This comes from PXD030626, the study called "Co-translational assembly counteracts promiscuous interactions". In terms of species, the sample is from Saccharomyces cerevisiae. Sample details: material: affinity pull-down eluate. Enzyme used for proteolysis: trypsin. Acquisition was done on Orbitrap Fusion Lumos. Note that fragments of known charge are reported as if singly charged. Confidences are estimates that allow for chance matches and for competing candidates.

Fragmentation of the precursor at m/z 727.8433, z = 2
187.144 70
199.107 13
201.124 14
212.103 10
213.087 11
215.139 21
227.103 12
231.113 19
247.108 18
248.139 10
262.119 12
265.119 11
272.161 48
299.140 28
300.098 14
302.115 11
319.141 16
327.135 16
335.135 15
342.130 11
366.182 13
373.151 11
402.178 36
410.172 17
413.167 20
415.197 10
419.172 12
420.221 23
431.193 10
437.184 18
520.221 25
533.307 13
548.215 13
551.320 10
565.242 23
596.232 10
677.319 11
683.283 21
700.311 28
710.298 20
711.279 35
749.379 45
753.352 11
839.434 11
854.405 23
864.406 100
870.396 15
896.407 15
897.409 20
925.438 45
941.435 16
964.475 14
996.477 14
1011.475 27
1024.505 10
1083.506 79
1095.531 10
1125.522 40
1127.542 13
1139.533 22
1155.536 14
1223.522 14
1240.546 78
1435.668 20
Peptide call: TLDNFDSEITSGR
P(correct): 99%
Modified residues: none
Chemical formula: C60H95N17O25
Error: +2.4 ppm
Backbone bonds with an ion: 8 of 12
Taxon: Saccharomyces cerevisiae
Annotation:
187.14: a2
215.14: b2
420.22: y4
533.31: y5
677.32: y12^2
749.38: y7
864.41: y8
1011.48: y9
1125.52: y10
1240.55: y11